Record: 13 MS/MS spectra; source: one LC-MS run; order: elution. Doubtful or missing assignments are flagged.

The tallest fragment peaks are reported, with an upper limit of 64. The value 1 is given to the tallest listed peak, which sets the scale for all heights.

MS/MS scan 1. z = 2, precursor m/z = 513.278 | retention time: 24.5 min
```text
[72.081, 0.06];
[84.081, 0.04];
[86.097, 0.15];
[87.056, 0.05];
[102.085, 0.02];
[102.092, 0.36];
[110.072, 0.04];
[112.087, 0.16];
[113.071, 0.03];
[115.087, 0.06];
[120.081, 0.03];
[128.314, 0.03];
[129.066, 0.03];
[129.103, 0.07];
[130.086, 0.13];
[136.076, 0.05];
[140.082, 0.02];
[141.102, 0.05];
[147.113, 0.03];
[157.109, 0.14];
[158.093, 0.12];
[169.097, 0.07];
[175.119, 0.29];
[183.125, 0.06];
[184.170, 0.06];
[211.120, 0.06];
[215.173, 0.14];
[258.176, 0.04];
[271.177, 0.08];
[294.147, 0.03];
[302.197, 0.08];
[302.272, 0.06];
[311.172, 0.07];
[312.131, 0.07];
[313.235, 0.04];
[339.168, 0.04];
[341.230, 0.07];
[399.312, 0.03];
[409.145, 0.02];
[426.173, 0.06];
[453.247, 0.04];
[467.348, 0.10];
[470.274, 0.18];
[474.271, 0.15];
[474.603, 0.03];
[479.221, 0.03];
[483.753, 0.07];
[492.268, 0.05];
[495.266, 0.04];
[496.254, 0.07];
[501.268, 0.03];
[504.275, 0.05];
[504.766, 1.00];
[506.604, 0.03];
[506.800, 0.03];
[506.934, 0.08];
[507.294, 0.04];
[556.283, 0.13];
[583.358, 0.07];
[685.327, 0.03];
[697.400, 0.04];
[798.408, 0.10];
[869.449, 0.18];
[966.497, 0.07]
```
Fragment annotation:
147.113	y1 +K
294.147	y2 +M(+15.99)
685.327	y5 +VEY
798.408	y6 +L
869.449	y7 +A
341.230	b3 +RAL
129.103	y1-H2O
130.086	y1-NH3
211.120	b2-NH3
313.235	a3
504.275	prec-H2O++
504.766	prec-NH3++
72.081	V immonium
84.081	K-NH3 immonium
86.097	L/I immonium
112.087	R-NH3 immonium
136.076	Y immonium
Best match: RALVEYM(+15.99)K (doubtful) or RALEVYM(+15.99)K (doubtful)
These differ by one swap of neighbours.
Observed mass: 1024.541 Da

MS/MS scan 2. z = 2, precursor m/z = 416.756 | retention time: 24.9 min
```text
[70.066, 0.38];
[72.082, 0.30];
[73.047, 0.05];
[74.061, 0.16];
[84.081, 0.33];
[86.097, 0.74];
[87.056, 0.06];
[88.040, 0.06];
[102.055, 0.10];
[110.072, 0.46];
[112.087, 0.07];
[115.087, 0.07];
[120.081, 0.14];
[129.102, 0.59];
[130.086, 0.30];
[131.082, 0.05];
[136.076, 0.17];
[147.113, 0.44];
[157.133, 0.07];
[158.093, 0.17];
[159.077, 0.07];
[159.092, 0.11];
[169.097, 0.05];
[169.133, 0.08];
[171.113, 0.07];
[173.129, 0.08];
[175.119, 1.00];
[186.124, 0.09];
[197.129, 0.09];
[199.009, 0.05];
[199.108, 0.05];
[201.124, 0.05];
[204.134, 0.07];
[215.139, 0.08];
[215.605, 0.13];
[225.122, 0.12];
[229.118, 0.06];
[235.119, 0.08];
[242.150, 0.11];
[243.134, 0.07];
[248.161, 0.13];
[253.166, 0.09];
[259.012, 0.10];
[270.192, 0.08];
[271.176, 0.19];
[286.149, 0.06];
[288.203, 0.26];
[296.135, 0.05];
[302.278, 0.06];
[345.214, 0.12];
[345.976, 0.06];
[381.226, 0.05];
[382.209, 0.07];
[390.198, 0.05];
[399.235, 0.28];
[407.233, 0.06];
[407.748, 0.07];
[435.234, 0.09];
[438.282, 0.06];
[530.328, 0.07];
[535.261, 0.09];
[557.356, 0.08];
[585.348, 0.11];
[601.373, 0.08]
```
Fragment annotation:
147.113	y1 +K
248.161	y2 +T
270.192	b2 +LR
438.282	b4 +PA
585.348	b5 +F
129.102	y1-H2O
130.086	y1-NH3
225.122	y4-NH3++
253.166	b2-NH3
557.356	a5
407.748	prec-H2O++
70.066	P immonium
74.061	T immonium
84.081	K-NH3 immonium
86.097	L/I immonium
112.087	R-NH3 immonium
120.081	F immonium
Best match: LRPAFTK (tentative)
Observed mass: 831.497 Da

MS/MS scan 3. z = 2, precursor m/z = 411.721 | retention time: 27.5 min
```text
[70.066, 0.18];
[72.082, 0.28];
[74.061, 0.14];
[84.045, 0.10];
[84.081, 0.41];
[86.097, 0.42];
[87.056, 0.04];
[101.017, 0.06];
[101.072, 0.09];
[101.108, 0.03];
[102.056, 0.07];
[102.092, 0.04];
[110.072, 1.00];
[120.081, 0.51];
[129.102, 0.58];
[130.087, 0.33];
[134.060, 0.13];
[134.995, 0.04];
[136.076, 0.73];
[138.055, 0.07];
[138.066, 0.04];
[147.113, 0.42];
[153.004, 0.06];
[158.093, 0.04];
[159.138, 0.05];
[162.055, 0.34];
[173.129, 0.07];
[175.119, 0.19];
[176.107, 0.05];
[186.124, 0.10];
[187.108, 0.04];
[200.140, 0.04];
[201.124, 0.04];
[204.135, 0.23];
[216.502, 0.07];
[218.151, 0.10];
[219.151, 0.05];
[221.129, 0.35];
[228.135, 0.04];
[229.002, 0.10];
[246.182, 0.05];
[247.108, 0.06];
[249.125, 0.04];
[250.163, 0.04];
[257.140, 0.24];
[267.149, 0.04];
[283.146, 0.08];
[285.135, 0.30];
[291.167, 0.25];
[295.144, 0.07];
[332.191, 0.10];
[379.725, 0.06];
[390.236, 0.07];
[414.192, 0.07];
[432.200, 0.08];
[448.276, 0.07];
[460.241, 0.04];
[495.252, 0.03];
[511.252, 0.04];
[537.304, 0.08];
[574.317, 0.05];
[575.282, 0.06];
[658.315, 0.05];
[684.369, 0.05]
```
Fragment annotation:
147.113	y1 +K
204.135	y2 +G
291.167	y3 +S
390.236	y4 +V
537.304	y5 +F
684.369	y6 +F
285.135	b2 +HF
432.200	b3 +F
129.102	y1-H2O
130.087	y1-NH3
186.124	y2-H2O
187.108	y2-NH3
414.192	b3-H2O
257.140	a2
267.149	internal FF-CO
295.144	internal FF
72.082	V immonium
84.081	K-NH3 immonium
101.108	K immonium
110.072	H immonium
120.081	F immonium
Best match: HFFVSGK isolated at M+1 (fairly confident)
Observed mass: 821.427 Da (M+1 peak)

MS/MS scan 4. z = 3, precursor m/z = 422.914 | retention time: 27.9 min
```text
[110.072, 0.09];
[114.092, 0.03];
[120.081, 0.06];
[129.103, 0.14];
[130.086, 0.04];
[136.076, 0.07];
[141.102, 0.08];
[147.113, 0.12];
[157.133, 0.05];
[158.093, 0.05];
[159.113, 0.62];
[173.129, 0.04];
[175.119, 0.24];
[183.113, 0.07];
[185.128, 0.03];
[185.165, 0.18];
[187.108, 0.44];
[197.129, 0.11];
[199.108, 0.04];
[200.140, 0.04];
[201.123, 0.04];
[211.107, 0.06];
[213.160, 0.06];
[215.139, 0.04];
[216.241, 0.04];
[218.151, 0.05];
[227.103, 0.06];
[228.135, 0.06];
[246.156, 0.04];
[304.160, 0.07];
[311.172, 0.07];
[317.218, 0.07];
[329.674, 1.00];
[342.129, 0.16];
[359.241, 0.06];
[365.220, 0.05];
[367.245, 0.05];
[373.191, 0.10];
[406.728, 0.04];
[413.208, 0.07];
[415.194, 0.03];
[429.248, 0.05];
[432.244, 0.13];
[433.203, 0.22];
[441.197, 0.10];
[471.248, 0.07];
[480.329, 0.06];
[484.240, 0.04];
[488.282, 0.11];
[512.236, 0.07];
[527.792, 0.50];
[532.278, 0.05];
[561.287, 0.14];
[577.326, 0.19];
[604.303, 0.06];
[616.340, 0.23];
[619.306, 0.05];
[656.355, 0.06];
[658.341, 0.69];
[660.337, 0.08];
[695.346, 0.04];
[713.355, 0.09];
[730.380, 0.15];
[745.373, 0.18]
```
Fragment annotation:
175.119	y1 +R
246.156	y2 +A
656.355	y6
406.728	y7++ +R
471.248	y8++ +E
527.792	y9++ +I
577.326	y10++ +V
213.160	b2 +IV
158.093	y1-NH3
185.165	a2
Best match: IVIERPAQNAR (confident)
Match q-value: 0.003 | Observed mass: 1265.720 Da
Another precursor seems to contribute: VSPEDVAK/2 at m/z 422.72, with y1 147.113, b2 187.108, y2 218.151, y3 317.218, y4 432.244, y5 561.287, y6 658.341, y7 745.373

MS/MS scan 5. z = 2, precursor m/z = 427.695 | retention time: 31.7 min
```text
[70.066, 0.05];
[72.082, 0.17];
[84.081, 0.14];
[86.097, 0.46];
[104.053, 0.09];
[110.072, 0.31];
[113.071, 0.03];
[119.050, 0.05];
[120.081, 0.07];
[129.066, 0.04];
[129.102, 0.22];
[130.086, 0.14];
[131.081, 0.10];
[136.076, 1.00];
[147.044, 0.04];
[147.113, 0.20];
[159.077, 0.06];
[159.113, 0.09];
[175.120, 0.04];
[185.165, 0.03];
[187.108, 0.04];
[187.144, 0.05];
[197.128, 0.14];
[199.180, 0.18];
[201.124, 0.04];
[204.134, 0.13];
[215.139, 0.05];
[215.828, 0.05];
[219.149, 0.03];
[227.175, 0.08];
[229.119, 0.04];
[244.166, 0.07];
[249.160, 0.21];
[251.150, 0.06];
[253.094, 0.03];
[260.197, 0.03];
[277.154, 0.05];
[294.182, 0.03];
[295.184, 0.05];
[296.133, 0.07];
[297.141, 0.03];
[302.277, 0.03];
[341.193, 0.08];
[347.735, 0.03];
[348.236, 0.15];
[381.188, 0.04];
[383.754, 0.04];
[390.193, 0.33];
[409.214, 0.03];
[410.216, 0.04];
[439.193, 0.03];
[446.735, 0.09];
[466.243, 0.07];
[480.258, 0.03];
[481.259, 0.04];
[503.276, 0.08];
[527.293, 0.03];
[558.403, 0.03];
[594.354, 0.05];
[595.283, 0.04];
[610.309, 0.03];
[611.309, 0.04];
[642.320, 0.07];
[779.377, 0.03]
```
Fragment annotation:
175.120	y1 +R
409.214	y3 +FS
466.243	y4 +G
595.283	y5 +E
129.066	b2 +AG
104.053	M immonium
120.081	F immonium
Best match: AGMEGFSR (leaning)
Observed mass: 853.375 Da
Another precursor seems to contribute: YLLIHDSVHGK/3 at m/z 427.90, with y1 147.113, y2 204.134, b2 277.154, y3 341.193, y5 527.293, y6 642.320, y7 779.377

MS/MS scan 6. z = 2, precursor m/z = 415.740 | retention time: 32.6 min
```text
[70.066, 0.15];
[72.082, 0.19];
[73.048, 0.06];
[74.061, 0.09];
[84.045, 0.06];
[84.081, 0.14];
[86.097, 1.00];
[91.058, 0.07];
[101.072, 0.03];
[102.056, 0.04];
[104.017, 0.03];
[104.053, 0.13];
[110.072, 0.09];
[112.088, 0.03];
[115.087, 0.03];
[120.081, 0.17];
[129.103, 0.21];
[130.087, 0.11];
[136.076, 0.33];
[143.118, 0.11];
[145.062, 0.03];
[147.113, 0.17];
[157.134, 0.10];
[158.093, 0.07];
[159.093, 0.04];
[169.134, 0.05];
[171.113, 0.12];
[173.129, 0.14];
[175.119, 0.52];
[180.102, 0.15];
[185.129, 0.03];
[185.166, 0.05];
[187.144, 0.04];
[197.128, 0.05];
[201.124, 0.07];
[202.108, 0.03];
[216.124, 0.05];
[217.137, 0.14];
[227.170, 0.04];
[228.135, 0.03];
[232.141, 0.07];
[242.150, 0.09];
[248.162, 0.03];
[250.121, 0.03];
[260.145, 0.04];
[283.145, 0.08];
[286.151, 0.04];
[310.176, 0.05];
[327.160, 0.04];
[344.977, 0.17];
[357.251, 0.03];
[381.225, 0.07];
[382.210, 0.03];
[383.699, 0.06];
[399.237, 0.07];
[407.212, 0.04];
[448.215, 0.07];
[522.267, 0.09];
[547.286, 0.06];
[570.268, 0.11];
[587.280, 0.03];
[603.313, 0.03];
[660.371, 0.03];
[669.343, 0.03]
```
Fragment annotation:
175.119	y1 +R
448.215	y4 +DSA
547.286	y5 +V
660.371	y6 +I
171.113	b2 +LG
158.093	y1-NH3
143.118	a2
72.082	V immonium
86.097	L/I immonium
112.088	R-NH3 immonium
Best match: LGIVDSAR (tentative) or VALVTDGR (doubtful)
The evidence is split between these peptides.
Observed mass: 829.465 Da

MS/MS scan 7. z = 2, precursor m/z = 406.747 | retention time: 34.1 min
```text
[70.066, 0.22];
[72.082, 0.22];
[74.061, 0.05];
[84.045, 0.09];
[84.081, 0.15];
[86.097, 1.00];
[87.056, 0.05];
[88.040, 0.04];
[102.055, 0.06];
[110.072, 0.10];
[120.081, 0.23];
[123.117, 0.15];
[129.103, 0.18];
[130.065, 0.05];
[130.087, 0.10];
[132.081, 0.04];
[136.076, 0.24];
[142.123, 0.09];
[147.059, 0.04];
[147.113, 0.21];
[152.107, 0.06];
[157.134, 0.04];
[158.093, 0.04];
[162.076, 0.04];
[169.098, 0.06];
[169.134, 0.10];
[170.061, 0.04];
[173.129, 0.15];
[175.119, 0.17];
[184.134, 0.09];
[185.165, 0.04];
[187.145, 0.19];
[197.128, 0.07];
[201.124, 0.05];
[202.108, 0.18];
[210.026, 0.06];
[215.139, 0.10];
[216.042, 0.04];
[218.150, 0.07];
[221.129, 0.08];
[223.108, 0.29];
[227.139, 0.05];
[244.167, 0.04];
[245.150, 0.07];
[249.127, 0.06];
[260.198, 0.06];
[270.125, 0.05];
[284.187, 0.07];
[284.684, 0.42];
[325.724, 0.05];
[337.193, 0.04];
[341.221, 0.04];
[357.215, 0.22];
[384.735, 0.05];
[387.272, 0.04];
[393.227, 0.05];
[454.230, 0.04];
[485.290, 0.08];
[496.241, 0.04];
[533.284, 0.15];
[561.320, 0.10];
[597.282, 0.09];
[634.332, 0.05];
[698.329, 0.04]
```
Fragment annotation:
147.113	y1 +K
260.198	y2 +I
357.215	y7++
197.128	b2 +VP
129.103	y1-H2O
130.087	y1-NH3
169.134	a2
454.230	internal PAGVE
70.066	P immonium
72.082	V immonium
84.045	E-H2O immonium
84.081	K-NH3 immonium
86.097	L/I immonium
102.055	E immonium
Best match: VPAGVEIK (tentative)
Observed mass: 811.479 Da

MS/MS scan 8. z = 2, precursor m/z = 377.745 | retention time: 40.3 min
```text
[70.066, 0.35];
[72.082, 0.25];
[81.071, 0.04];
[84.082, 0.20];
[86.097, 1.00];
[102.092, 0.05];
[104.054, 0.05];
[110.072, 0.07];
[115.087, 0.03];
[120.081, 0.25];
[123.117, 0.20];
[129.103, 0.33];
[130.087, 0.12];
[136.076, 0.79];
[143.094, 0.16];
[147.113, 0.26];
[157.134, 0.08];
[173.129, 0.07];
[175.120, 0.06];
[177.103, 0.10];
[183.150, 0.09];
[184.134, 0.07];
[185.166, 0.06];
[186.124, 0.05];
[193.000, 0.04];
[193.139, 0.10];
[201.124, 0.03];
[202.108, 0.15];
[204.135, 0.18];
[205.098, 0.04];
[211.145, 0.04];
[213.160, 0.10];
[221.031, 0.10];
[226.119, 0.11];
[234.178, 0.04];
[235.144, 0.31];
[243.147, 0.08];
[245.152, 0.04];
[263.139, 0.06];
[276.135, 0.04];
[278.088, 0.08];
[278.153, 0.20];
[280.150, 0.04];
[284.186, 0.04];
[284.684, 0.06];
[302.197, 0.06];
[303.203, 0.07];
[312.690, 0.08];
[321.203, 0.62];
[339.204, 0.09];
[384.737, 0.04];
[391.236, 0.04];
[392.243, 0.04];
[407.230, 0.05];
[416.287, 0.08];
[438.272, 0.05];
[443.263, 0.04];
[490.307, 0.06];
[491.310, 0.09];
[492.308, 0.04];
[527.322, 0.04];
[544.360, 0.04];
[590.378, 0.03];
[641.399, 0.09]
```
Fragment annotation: none
Best match: no reliable match
Observed mass: 753.475 Da

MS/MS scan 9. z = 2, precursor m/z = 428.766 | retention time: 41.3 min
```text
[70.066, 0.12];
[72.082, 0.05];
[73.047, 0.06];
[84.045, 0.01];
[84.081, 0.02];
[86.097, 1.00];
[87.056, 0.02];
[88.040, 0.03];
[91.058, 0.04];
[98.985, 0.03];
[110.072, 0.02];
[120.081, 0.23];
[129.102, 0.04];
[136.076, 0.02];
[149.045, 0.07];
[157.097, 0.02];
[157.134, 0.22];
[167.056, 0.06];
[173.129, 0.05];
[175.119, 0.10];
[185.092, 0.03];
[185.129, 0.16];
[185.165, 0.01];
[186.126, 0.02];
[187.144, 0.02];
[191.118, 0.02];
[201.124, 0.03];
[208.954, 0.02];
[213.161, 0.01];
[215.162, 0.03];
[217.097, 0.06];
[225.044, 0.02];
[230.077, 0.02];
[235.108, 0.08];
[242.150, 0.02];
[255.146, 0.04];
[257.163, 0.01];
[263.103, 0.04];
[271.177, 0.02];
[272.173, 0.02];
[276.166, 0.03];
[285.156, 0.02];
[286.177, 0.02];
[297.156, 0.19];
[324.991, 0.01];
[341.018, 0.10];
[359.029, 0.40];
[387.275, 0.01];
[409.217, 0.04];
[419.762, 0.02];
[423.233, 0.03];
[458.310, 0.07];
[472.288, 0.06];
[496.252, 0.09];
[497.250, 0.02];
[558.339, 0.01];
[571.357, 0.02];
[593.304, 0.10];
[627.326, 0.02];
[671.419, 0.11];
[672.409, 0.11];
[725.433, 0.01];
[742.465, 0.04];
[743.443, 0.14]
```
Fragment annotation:
175.119	y1 +R
458.310	y4 +LGL
672.409	y6 +DV
743.443	y7 +A
185.129	b2 +LA
271.177	y2-NH3
725.433	y7-H2O
157.134	a2
419.762	prec-H2O++
185.165	internal VL-CO
213.161	internal VL
72.082	V immonium
86.097	L/I immonium
88.040	D immonium
Best match: LADVLGLR (tentative) or IAGVDLLR (doubtful)
The evidence is split between these peptides.
Observed mass: 855.517 Da

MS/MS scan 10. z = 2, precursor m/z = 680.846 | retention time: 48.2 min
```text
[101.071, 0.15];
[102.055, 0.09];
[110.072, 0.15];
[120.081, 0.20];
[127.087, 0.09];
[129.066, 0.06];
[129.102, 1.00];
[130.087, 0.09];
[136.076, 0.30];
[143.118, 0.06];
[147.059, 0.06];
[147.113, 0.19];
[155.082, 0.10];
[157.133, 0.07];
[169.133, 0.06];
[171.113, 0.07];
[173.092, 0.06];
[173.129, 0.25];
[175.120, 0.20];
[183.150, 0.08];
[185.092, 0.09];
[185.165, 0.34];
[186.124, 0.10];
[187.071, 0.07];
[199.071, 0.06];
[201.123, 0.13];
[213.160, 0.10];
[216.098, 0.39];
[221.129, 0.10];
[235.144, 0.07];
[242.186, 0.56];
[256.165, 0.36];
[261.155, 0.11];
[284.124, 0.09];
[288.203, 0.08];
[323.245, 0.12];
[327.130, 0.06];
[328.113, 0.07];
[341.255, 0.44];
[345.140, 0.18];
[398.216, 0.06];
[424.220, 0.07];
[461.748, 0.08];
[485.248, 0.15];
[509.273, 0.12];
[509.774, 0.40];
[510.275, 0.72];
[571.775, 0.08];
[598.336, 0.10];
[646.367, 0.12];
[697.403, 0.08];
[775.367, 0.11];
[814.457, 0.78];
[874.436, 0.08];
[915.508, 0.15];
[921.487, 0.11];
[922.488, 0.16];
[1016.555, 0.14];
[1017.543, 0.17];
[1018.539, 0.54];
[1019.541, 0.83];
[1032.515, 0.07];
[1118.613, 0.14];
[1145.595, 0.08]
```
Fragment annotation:
175.120	y1 +R
288.203	y2 +I
646.367	y5 +PNF
814.457	y7 +PA
915.508	y8 +T
1016.555	y9 +T
1145.595	y10 +E
216.098	b2 +TN
345.140	b3 +E
199.071	b2-NH3
327.130	b3-H2O
328.113	b3-NH3
102.055	E immonium
120.081	F immonium
Best match: TNETTPAPNFIR (confident)
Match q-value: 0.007 | Observed mass: 1359.677 Da

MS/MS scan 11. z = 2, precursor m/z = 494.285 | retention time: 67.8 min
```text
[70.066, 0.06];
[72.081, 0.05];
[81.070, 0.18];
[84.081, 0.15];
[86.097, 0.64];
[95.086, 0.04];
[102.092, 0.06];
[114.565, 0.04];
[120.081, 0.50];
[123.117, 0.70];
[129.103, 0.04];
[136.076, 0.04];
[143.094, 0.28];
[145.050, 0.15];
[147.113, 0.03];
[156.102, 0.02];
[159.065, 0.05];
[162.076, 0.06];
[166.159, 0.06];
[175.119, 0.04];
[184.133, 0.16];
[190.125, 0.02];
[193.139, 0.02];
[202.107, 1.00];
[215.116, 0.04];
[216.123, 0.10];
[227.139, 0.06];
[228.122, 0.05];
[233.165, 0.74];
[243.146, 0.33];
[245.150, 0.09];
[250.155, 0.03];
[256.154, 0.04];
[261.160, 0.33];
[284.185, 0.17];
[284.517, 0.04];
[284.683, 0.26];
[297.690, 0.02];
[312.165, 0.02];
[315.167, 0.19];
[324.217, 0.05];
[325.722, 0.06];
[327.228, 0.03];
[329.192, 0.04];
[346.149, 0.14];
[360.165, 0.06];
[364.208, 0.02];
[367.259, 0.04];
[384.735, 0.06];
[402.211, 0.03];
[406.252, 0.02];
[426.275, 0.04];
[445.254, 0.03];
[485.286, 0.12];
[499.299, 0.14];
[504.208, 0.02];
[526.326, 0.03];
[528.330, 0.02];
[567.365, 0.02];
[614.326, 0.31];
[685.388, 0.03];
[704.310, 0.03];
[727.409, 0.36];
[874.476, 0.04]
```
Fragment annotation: none
Best match: unassigned
Observed mass: 986.555 Da

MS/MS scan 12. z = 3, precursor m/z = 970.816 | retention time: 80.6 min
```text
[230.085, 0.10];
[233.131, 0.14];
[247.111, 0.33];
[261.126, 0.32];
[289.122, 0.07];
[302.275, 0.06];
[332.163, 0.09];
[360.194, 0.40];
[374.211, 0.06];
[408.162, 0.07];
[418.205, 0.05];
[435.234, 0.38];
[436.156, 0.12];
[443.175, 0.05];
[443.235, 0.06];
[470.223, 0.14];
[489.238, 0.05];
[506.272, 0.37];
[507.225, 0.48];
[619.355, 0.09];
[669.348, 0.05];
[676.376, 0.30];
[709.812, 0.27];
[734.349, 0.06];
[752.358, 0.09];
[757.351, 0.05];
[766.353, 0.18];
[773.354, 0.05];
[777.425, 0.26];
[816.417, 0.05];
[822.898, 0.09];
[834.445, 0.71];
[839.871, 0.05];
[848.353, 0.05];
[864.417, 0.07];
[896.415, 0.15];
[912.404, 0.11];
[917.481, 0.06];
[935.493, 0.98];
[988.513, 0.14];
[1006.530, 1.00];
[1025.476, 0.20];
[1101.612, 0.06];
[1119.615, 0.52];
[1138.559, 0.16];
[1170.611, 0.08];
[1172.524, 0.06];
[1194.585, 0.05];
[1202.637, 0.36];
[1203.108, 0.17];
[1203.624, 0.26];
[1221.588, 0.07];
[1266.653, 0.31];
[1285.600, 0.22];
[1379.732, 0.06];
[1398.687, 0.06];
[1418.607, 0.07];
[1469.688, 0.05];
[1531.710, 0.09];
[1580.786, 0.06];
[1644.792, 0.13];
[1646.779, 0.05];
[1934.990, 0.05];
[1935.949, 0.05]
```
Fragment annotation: none
Best match: no peptide assigned
Observed mass: 2909.426 Da

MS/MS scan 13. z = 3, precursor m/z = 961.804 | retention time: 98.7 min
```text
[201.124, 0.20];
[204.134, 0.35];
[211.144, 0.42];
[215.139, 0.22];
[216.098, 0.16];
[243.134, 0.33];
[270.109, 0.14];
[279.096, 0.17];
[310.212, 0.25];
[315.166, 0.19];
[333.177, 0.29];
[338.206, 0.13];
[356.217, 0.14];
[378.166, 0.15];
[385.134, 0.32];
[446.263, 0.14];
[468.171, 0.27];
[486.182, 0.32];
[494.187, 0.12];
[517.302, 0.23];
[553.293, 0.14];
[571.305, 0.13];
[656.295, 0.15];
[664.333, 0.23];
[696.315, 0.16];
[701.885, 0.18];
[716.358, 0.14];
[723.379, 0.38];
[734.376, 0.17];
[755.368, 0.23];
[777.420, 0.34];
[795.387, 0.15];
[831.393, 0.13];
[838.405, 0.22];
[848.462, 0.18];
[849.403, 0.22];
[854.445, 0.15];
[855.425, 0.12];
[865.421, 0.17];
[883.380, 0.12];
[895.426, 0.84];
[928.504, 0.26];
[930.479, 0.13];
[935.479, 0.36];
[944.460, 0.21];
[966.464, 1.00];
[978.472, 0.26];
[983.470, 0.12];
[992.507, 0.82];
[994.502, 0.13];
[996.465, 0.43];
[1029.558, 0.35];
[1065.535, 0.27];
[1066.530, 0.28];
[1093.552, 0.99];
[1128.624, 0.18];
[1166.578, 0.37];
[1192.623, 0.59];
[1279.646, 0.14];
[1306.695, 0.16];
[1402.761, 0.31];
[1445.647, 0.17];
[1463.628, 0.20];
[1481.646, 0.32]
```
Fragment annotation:
204.134	y2 +GK
333.177	y3 +E
446.263	y4 +L
517.302	y5 +A
664.333	y6 +M(+15.99)
777.420	y7 +L
848.462	y8 +A
935.479	y9 +S
992.507	y10 +G
1093.552	y11 +T
315.166	y3-H2O
928.504	y10-CH4SO
1029.558	y11-CH4SO
865.421	y17-H2O++
201.124	a2
216.098	internal GSA
270.109	internal PGD
385.134	internal PGDD
486.182	internal PGDDT
494.187	internal SQYD
Best match: DLLSQYDFPGDDTPIITGSALM(+15.99)ALEGK (fairly confident)
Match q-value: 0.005 | Observed mass: 2882.390 Da

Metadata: Digest: trypsin. Instrument = Q Exactive HF-X; fragmentation = HCD.